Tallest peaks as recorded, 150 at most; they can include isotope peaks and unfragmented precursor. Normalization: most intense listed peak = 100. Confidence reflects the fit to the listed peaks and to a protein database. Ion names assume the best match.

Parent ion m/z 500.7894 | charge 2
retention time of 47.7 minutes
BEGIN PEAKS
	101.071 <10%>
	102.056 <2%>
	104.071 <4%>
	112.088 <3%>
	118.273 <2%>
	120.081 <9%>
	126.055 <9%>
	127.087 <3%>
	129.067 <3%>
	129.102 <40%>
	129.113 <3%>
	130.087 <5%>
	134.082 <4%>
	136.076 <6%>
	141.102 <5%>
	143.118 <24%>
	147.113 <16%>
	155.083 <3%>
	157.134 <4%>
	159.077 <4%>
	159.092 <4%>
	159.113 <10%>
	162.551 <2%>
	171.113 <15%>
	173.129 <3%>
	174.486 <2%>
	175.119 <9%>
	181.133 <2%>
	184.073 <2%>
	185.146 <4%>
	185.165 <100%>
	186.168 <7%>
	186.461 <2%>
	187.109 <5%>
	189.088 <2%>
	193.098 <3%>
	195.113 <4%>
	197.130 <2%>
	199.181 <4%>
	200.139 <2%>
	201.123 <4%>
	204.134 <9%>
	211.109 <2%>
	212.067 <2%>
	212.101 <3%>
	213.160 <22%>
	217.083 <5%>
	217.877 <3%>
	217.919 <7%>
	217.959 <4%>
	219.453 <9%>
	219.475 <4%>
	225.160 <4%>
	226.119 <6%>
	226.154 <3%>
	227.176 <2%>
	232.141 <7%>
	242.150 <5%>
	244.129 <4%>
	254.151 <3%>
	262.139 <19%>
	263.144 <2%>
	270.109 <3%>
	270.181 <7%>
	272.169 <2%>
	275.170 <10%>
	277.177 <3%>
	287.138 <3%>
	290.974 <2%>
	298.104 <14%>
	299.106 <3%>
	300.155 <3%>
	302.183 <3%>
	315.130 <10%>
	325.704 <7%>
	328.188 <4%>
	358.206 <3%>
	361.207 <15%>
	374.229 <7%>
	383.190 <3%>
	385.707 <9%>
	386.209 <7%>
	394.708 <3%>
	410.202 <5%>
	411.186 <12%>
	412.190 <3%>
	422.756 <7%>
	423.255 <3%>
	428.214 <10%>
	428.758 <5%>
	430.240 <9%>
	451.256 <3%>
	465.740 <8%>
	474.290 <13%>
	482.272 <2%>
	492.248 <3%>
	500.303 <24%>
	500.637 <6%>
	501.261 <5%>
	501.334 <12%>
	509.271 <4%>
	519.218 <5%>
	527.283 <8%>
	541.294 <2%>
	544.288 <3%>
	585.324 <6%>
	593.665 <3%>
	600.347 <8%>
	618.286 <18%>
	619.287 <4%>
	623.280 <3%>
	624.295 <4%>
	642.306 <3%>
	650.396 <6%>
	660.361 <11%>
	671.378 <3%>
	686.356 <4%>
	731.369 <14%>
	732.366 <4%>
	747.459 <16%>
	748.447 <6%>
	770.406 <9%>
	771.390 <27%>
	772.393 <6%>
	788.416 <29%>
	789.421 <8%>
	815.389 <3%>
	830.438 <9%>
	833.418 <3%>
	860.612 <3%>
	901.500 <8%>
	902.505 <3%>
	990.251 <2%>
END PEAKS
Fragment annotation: 101.071 = imm(Q), 129.102 = y1-H2O, 130.087 = y1-NH3, 147.113 = y1, 185.165 = a2, 186.168 = a2 M+1, 213.160 = b2, 244.129 = y2-H2O, 262.139 = y2, 263.144 = y2 M+1, 328.188 = int. IVD, 361.207 = y3, 385.707 = y6-H2O++, 386.209 = y6-H2O++ M+1, 394.708 = y6++, 410.202 = int. IQE(cam)-H2O, 428.214 = int. IQE(cam), 451.256 = y7++, 474.290 = y4, 509.271 = b4-H2O, 527.283 = b4, 541.294 = int. IQE(cam)I, 660.361 = y5, 770.406 = y6-H2O, 771.390 = y6-NH3, 772.393 = y6-NH3 M+1, 788.416 = y6, 789.421 = y6 M+1, 901.500 = y7, 902.505 = y7 M+1
Candidate: VIQE(cam)IVDK (0.90)
Mods: carbamidomethylation on E4
Molecular formula: C44H77N11O15
Theoretical neutral mass: 999.5601 Da
Intensity explained: 42%
Neutral mass: 999.564 Da
Residues whose order the peaks leave open: none

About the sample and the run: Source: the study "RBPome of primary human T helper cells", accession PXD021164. The origin of the sample is Homo sapiens. The study maps RNA-binding proteins (the RBPome) of primary T helper cells by UV crosslinking followed by oligo-dT RNA interactome capture and orthogonal organic phase separation. This human RNA interactome capture subset compares UV-crosslinked with non-crosslinked CD4+ T cell blasts cultured under TH0 conditions from separate donors, plus one induced regulatory T cell sample. enzyme=trypsin. Fragmentation: HCD; instrument: Q Exactive HF.